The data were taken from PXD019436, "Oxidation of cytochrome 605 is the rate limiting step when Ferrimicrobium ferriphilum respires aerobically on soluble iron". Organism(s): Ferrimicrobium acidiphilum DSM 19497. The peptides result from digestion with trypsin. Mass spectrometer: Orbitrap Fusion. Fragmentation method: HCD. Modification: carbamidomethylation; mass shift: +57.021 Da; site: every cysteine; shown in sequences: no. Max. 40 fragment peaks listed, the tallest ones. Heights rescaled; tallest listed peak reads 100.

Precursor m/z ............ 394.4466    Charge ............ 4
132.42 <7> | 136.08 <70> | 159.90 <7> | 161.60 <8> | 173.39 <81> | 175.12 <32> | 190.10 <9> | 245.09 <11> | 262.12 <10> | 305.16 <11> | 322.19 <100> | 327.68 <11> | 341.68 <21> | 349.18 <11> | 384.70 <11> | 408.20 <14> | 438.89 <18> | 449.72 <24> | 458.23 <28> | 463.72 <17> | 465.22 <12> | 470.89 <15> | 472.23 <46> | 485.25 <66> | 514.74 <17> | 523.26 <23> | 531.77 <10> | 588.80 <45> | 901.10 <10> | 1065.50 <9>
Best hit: FNHYRPQFYFR (0.99)
PTMs: none; Elemental formula: C77H99N21O16; Calculated mass: 1573.7579 Da; Precursor mass error: -0.4 ppm; Share of listed intensity explained: 57%; Cleavages seen: 7 of 10; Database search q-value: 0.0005; Species: Ferrimicrobium acidiphilum; Termini: one end was not made by the enzyme; Residues whose order the peaks leave open: F1-N2, Y4-P6
What each peak is:
132.42 <7> = ? | 136.08 <70> = imm. Y | 159.90 <7> = ? | 161.60 <8> = y(2)^2 | 173.39 <81> = ? | 175.12 <32> = y(1) | 190.10 <9> = ? | 245.09 <11> = b(2)-17 | 262.12 <10> = b(2) | 305.16 <11> = y(2)-17 | 322.19 <100> = y(2) | 327.68 <11> = ? | 341.68 <21> = ? | 349.18 <11> = ? | 384.70 <11> = ? | 408.20 <14> = b(6)^2 | 438.89 <18> = ? | 449.72 <24> = ? | 458.23 <28> = ? | 463.72 <17> = b(7)-17^2 | 465.22 <12> = ? | 470.89 <15> = ? | 472.23 <46> = b(7)^2 | 485.25 <66> = y(3) | 514.74 <17> = ? | 523.26 <23> = ? | 531.77 <10> = ? | 588.80 <45> = y(8)^2 | 901.10 <10> = ? | 1065.50 <9> = ?